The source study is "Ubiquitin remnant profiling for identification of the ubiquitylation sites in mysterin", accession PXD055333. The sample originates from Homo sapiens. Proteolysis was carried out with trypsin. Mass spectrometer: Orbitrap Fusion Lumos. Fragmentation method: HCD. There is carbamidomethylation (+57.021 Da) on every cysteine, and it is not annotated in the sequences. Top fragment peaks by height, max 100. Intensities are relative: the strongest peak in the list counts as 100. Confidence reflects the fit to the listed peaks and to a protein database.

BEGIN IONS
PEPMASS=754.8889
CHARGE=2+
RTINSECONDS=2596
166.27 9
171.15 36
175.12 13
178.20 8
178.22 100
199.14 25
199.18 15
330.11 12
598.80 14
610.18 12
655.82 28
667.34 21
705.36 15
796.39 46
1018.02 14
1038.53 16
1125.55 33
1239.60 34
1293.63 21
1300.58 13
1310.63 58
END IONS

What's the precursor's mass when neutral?
Computed: 1507.763 Da. Method: (m/z − 1.00728) × 2.

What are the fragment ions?
175.12 [y1 +R], 667.34 [y5], 796.39 [y6 +E], 1038.53 [y7 +K(+114.04)], 1125.55 [y8 +S], 1239.60 [y9 +N], 1310.63 [y10 +A], 655.82 [y10++], 705.36 [y11++ +V], 199.14 [b2 +VV], 171.15 [a2]

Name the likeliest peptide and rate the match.
VVANSK(+114.04)ESYELR
How sure: near certain

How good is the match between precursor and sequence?
With a calculated m/z of 754.8888, the error comes to +0.1 ppm.

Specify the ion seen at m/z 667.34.
The ion y5 accounts for m/z 667.34: the last 5 residues (SYELR), charge 1+.

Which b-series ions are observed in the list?
b2.